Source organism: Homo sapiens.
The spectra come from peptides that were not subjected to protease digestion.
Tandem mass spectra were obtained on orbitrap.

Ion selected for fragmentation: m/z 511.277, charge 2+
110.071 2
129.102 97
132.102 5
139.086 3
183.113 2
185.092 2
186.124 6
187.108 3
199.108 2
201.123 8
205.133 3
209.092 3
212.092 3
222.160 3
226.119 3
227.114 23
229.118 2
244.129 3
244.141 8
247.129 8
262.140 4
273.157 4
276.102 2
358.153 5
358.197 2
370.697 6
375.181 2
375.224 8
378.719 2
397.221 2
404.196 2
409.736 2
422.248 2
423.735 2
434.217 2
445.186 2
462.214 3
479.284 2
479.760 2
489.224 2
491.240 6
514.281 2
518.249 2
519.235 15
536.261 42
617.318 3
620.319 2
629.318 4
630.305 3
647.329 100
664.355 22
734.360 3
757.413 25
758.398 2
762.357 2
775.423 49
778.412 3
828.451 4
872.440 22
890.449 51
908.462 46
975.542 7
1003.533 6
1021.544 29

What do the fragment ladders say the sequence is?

Precursor m/z 511.277 at 2+ works out to 1020.539 Da neutral mass.

y ladder (C-terminus first), start = water + proton (19.018):
y1 132.102: +113.084 = L/I
y2 247.129: +115.027 = D
y3 375.224: +128.095 = K
y(n) 778.412: +403.188 = residues left unassigned
Spacing between the final y ion and MH+: 243.13 = a mass that would fit D + K, or R + S

b ladder (N-terminus first), start = proton (1.007):
b2 244.141: +243.134 = a mass that would fit D + K, or R + S
b3 375.181: +131.040 = M
b4 462.214: +87.033 = S
b5 519.235: +57.021 = G
b6 647.329: +128.094 = K
b7 775.423: +128.094 = K
b8 890.449: +115.026 = D
The gap from the last b ion to the whole peptide (MH+, less water) is 113.09, which corresponds to L/I

So far the sequence reads <gap 243.134>MSGKKDL, with masses in place of the unread parts. L = Leu or Ile.

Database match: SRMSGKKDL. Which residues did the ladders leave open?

243.134 = SR (calculated 243.133)
Its calculated mass is 1020.539 Da, and the precursor gives 1020.539.

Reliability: 99%
Matched peaks:
ion	m/z
y1	132.102
internal GK	186.124
b2-NH3	227.114
y2-H2O	229.118
internal KD	244.129
b2	244.141
y2	247.129
internal SGK	273.157
internal MSG	276.102
b3-NH3	358.153
y3-NH3	358.197
b3	375.181
y3	375.224
internal MSGK	404.196
a4	434.217
b4-NH3	445.186
b4	462.214
a5	491.240
b5	519.235
b6-H2O	629.318
b6-NH3	630.305
b6	647.329
b7-H2O	757.413
b7-NH3	758.398
b7	775.423
y7	778.412
b8-H2O	872.440
b8	890.449
precursor	1021.544